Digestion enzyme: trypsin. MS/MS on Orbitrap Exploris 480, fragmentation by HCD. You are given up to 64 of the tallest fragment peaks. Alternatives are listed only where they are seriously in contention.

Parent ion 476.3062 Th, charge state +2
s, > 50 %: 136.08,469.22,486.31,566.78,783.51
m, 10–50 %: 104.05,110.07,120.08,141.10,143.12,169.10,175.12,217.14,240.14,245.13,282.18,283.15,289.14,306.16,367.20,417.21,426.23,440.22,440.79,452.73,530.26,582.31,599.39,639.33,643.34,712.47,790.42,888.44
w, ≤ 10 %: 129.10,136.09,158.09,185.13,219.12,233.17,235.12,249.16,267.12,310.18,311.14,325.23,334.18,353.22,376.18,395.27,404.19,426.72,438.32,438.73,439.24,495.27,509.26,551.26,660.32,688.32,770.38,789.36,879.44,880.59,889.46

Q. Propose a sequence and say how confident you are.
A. APAILPTLR
Match probability: 0.99

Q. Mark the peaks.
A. y1 175.12 | y4 486.31 | y5 599.39 | y6 712.47 | y7 783.51 | y8++ 440.79 | b2 169.10 | b3 240.14 | b4 353.22 | y1-NH3 158.09 | a2 141.10 | a4 325.23 | PAI internal 282.18 | PAIL internal 395.27

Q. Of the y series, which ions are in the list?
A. y1, y4, y5, y6, y7 and y8.